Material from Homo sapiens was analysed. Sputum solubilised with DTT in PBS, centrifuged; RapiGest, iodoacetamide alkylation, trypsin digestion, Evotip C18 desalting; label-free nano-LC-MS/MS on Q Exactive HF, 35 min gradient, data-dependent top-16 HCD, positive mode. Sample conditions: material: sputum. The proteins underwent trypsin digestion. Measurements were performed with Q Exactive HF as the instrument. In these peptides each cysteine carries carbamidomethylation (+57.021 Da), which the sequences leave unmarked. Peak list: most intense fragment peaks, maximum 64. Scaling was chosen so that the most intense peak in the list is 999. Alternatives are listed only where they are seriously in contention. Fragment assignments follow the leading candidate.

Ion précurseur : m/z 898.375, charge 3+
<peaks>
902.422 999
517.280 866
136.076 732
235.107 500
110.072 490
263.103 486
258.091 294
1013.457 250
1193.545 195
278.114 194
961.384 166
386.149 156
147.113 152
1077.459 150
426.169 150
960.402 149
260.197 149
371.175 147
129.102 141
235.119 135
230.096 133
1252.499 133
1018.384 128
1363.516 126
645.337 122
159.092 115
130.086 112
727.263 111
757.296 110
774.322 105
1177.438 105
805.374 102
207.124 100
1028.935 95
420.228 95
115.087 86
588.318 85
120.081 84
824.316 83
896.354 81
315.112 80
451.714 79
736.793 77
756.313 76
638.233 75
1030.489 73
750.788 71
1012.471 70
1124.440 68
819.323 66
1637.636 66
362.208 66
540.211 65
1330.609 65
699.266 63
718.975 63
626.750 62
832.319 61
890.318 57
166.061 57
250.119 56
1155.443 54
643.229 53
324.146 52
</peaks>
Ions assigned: imm. H (110.072); imm. F (120.081); y1-H2O (129.102); y1-NH3 (130.086); imm. Y (136.076); y1 (147.113); imm. W (159.092); internal PH-CO (207.124); internal PC-CO (230.096); a2 (235.107); internal PH (235.119); internal YN-CO (250.119); internal PC (258.091); y2 (260.197); b2 (263.103); internal YN (278.114); internal PCG (315.112); internal WH (324.146); internal PCL (371.175); internal QPC (386.149); y3 (420.228); b3 (426.169); y8++ (451.714); y4 (517.280); b4 (540.211); y5 (588.318); internal PHGGCE (638.233); internal PCGAPC (643.229); y6 (645.337); b12++ (750.788); b6-H2O (756.313); b6-NH3 (757.296); b6 (774.322); y7 (805.374); b13++ (832.319); b14++ (896.354); y8 (902.422); y16++ (960.402); y9-NH3 (1013.457); y17++ (1028.935); y9 (1030.489); y18++ (1077.459); b10 (1177.438); y10 (1193.545); y11 (1330.609); b11 (1363.516)
Likeliest peptide: DFYNPHGGCEWHYQPCGAPCLK 0.99
Elemental formula: C119H161N33O34S3
Calculated mass: 2692.1046 Da
Share of listed intensity explained: 86%
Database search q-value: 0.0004
Observed mass: 2692.103 Da
Termini: one end was not made by the enzyme